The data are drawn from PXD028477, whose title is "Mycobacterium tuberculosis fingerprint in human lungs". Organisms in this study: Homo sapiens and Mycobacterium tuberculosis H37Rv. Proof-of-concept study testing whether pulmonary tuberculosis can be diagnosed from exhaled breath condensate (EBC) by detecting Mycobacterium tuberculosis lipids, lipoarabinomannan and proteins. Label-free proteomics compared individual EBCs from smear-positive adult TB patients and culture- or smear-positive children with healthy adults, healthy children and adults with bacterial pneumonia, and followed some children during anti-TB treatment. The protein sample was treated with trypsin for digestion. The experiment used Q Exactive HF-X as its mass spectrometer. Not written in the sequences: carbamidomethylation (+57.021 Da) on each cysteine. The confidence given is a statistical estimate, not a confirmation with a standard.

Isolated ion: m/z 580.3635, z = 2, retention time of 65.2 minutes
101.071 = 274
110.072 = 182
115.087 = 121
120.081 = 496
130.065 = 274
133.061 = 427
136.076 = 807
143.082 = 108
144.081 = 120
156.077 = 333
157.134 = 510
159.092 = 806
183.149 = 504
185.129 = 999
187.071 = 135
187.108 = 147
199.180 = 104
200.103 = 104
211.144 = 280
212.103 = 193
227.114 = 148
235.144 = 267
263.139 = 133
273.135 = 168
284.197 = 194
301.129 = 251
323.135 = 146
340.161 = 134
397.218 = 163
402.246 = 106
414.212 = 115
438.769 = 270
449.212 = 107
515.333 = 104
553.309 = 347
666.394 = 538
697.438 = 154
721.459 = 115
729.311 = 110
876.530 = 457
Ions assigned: b2 185.13; y7 666.39; a2 157.13; y9 876.53; y6 553.31; y1 156.08; y9++ 438.77; b3 284.20; imm H 110.07; y4 397.22; y2 227.11
Peptide: ALVPILGVGLAH
Confidence: 0.99
Elemental formula: C55H94N14O13
Error: -0.0 ppm
Intensity explained: 38%
Backbone bonds with an ion: 7 of 11
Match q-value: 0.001
From protein: ESX-3 secretion-associated protein EspG3 (espG3, P9WJC7)
Location: 143-154
Precursor neutral mass: 1158.712 Da